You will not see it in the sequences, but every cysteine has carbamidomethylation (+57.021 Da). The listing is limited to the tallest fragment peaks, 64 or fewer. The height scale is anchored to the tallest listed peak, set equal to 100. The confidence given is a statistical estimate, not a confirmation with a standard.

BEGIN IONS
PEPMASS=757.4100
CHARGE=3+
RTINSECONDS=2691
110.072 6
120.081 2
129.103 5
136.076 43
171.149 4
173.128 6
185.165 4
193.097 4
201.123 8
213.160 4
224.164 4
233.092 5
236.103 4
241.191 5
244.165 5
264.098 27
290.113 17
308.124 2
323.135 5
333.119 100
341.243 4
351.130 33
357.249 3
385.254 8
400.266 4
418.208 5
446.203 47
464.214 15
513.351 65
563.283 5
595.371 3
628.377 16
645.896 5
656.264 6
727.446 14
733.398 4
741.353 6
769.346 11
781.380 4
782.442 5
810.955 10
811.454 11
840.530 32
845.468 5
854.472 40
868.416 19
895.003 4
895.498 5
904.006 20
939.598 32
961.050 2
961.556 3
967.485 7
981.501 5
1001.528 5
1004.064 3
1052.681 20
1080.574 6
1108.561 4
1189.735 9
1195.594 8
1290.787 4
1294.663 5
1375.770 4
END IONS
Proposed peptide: (carb)-GYSLVSGGTDTHLVLVDLRPK
ID confidence: 85%
Mods: carbamylation on the N-terminus; Elemental formula: C100H164N28O32; Intensity explained: 79%; Bonds covered: 16 of 20; Source protein: Serine hydroxymethyltransferase, mitochondrial (Shmt2, Q9CZN7); Order taken from the database: G1-Y2, G8-D10, P20-K21
Peaks accounted for:
imm H	110.072
y1-H2O	129.103
imm Y	136.076
int(SL-CO)	173.128
int(LV-CO)	185.165
int(SL)	201.123
int(LV)	213.160
a2	236.103
y2	244.165
b2	264.098
a3	323.135
b3-H2O	333.119
b3	351.130
y3	400.266
b4-H2O	446.203
b4	464.214
y4	513.351
b5	563.283
y10++	595.371
y5	628.377
y11++	645.896
y6	727.446
y14++	782.442
y15++	810.955
y15++ isotope	811.454
y7	840.530
y16-H2O++	845.468
y16++	854.472
y17-H2O++	895.003
y17-NH3++	895.498
y17++	904.006
y8	939.598
y19++	1004.064
y9	1052.681
y10	1189.735
y11	1290.787

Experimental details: This one is from Mus musculus. Conditions of this sample: strain: NIH3T3; material: cell lysate; extract: biotinylated 20(S)-hydroxycholesterol probe pulldown. Digested with trypsin. The experiment used HCD for fragmentation.